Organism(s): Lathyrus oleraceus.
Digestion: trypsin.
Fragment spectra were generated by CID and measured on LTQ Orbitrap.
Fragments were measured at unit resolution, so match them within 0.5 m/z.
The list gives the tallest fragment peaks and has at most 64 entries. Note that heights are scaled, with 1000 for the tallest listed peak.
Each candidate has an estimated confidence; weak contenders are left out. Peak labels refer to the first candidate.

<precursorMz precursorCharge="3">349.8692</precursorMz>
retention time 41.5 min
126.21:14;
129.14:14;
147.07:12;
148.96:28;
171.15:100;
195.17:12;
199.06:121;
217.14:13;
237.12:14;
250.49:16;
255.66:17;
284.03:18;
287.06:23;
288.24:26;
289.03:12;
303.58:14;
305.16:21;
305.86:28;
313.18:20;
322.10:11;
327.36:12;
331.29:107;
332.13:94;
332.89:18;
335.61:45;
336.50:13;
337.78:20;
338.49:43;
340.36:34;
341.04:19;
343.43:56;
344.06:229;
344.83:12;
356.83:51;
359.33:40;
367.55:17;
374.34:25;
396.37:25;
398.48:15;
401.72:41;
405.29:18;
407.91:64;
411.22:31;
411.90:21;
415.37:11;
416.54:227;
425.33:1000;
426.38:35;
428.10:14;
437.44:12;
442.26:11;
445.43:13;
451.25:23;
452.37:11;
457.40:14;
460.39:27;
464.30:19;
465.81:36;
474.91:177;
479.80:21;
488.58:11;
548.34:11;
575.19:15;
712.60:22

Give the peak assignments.
359.33 [y3], 288.24 [y5(2+)], 356.83 [y6(2+)], 425.33 [y7(2+)], 474.91 [y8(2+)], 199.06 [b2], 401.72 [b7(2+)], 451.25 [b8(2+)], 171.15 [a2], 416.54 [y7-H2O(2+) or y7-NH3(2+)], 344.06 [prec-H2O(3+)]

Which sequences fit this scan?
VVHHSEIVK, 99%

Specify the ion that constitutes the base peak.
The signal at m/z 425.33 is annotated y7(2+): the last 7 residues (HHSEIVK), charge 2+.

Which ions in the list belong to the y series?
y3, y5, y6, y7 and y8.

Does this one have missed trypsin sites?
None were missed.

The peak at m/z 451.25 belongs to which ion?
m/z 451.25, ion b8(2+), the first 8 residues (VVHHSEIV), charge 2+.